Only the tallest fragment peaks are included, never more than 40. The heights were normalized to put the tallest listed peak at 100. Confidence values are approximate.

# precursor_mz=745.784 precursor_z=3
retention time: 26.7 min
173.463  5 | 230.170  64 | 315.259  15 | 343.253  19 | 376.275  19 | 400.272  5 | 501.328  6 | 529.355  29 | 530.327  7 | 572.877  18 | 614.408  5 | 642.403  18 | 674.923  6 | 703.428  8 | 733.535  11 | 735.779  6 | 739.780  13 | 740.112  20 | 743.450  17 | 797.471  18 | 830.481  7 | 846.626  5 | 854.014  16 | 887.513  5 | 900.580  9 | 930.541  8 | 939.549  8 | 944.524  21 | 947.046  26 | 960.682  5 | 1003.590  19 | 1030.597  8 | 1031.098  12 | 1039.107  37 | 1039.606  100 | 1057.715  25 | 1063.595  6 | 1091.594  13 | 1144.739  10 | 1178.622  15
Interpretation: (+229.16)-IGEITSGGFSPNLK(+229.16)K(+229.16)
P(correct): 0.99
Molecular formula: C93[13C]12H174N21[15N]3O28; Bond coverage: 13 of 14; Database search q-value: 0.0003; Measured neutral mass: 2234.330 Da; Residues whose order the peaks leave open: P11-N12
Fragment assignments:
376.275	y1
733.535	y2
846.626	y3
1057.715	y5
529.355	y5++
1144.739	y6
572.877	y6++
674.923	y8++
703.428	y9++
797.471	y11++
854.014	y12++
947.046	y14++
343.253	b1
400.272	b2
642.403	b4
743.450	b5
830.481	b6
887.513	b7
944.524	b8
1091.594	b9
1178.622	b10
930.541	b14++
315.259	a1
501.328	a3
614.408	a4
1063.595	a9
739.780	precursor-H2O+++
740.112	precursor-NH3+++
230.170	whole tag

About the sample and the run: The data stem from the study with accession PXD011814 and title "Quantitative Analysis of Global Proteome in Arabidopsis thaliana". The biological material was derived from Arabidopsis thaliana. The proteins had been digested by trypsin. Measured on Q Exactive (HCD).